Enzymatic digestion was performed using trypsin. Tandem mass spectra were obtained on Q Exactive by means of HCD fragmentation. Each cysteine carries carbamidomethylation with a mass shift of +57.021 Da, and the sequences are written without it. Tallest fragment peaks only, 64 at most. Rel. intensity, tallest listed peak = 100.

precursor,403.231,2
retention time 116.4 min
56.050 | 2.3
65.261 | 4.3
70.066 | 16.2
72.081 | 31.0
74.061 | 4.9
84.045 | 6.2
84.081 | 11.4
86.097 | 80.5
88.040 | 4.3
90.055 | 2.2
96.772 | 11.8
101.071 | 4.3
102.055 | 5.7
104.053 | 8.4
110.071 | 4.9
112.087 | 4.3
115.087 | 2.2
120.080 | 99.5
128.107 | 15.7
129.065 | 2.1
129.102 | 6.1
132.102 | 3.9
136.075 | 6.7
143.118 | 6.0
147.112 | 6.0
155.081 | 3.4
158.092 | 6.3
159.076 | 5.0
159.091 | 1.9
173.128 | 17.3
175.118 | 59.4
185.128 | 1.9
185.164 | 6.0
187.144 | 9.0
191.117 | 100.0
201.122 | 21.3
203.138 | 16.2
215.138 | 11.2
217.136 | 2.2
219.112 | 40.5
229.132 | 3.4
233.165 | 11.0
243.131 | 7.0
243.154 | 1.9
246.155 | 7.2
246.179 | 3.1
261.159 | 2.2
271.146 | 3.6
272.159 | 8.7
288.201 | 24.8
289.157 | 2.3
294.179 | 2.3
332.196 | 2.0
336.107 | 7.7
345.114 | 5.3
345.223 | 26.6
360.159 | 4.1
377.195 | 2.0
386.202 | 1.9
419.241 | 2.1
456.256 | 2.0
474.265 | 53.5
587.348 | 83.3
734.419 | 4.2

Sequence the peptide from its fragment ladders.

A precursor at m/z 403.231 with charge 2+ means a neutral mass of 804.447 Da.

With water plus a proton (19.018) as the starting point, the y ladder from the C-terminus reads:
y1 175.118: +156.100 = R
y2 288.201: +113.083 = L/I
y(n) 474.265: +186.064 = possibly W, or A + D, or E + G
y(n) 587.348: +113.083 = L/I
y(n) 734.419: +147.071 = F
Gap from the last y ion to MH+: 71.04 = A

The b ions, taken from the N-terminus, build up from a proton (1.007):
b2 219.112: +218.105 = possibly A + F
b3 332.196: +113.084 = L/I

Partial sequence: AFL[gap 186.064]LR. Read L as L or I.

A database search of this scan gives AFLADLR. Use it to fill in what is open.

- AD: calculated 186.064, observed 186.064
The whole peptide comes to 804.449 Da, against 804.447 measured.

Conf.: fairly confident, 95%
Peak assignments: 191.12 (a2) | 120.08 (imm F) | 587.35 (y5) | 86.10 (imm L/I) | 175.12 (y1) | 474.27 (y4) | 219.11 (b2) | 288.20 (y2) | 233.17 (internal FL-CO) | 158.09 (y1-NH3) | 88.04 (imm D) | 112.09 (imm R-NH3) | 734.42 (y6) | 294.18 (y5^2+) | 261.16 (internal FL) | 332.20 (b3) | 456.26 (y4-H2O) | 386.20 (y3-NH3) | 185.13 (internal LA)